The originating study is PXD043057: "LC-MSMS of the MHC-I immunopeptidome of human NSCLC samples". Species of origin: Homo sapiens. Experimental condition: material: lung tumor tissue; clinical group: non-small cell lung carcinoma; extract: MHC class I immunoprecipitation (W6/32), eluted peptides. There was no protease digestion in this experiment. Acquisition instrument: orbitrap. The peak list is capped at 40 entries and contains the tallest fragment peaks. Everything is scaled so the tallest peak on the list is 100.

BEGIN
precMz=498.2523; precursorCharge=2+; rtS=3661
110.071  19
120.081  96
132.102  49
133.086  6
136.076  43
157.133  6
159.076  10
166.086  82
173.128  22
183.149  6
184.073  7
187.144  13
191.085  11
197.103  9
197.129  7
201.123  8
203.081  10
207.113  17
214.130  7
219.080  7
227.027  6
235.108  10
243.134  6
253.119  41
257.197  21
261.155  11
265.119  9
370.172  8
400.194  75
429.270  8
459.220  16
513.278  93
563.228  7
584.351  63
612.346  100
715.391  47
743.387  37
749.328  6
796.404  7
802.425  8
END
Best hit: GRADLVMSF
Est. probability: 99%
Not ruled out: nothing close
Precursor error: -0.6 ppm | Intensity explained: 67% | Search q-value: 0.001 | Measured neutral mass: 994.490 Da | Order not shown by the fragments: G1-R2, A3-D4
Peak labels: 120.081 = imm. F; 166.086 = y1; 191.085 = int. MS-CO; 197.103 = b2-NH3; 214.130 = b2; 219.080 = int. MS; 235.108 = y2-H2O; 253.119 = y2; 400.194 = b4; 513.278 = b5; 584.351 = a6; 612.346 = b6; 715.391 = a7; 743.387 = b7